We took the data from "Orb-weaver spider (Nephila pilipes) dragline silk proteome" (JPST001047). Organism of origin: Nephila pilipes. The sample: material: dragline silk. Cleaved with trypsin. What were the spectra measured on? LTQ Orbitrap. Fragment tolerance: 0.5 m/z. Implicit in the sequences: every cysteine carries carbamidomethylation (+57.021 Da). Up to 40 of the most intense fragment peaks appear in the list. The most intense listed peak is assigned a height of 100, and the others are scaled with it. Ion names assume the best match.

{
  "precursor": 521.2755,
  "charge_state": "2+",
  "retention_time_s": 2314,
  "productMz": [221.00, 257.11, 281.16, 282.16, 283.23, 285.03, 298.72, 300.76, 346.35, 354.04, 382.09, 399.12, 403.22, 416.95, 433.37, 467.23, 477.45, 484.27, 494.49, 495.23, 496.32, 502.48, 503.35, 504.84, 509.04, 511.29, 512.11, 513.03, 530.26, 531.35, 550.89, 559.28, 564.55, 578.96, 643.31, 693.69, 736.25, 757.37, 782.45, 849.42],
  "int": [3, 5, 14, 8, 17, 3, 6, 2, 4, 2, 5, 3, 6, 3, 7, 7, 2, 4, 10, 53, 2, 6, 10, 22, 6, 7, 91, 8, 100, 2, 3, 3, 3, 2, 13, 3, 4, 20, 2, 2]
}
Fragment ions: 346.35 y4, 433.37 y5, 530.26 y6, 643.31 y7, 757.37 y8, 285.03 b4, 399.12 b5, 382.09 b5-NH3, 495.23 b6-NH3, 736.25 b9-NH3, 849.42 b11-H2O, 257.11 a4, 512.11 p-H2O++, 496.32 b6-NH3 isotope, 531.35 y6 isotope
Sequence: GGGLNIPSGGGR
Conf.: very likely
Elemental formula: C42H72N16O15
Calculated monoisotopic mass: 1040.5363 Da
Precursor error: +0.1 ppm
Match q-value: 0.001
Source protein: Uncharacterized protein (NPIL_72661, A0A8X6MMH5)
Protein positions: 377-388
Organism: Nephila pilipes
Cleavage: one end was not made by the enzyme
Order not fixed by the main ion series: G1-L4, G9-R12